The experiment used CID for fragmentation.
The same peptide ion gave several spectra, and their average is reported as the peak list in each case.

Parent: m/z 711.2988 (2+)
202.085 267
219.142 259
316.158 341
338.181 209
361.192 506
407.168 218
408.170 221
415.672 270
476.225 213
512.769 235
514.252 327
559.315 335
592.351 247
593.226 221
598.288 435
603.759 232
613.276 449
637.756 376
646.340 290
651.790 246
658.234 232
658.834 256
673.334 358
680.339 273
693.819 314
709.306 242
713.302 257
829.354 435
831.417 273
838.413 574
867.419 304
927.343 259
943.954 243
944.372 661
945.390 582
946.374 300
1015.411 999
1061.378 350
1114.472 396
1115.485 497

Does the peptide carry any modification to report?
Yes, specifically carbamidomethylation on C2.

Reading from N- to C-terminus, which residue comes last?
R, arginine.

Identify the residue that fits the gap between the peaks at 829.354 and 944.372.
Gap: 115.018 | Match: aspartate (D) | Residue mass: 115.027

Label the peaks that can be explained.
{"361.19": "y2", "476.23": "y3", "613.28": "y4", "829.35": "y6", "944.37": "y7", "1015.41": "y8", "1114.47": "y9", "637.76": "y10++", "407.17": "b3", "593.23": "b5", "946.37": "b8", "1061.38": "b9", "927.34": "y7-NH3", "945.39": "y7 iso1", "1115.49": "y9 iso1"}

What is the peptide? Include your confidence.
1. FC(cam)VADSEHDWR - 0.99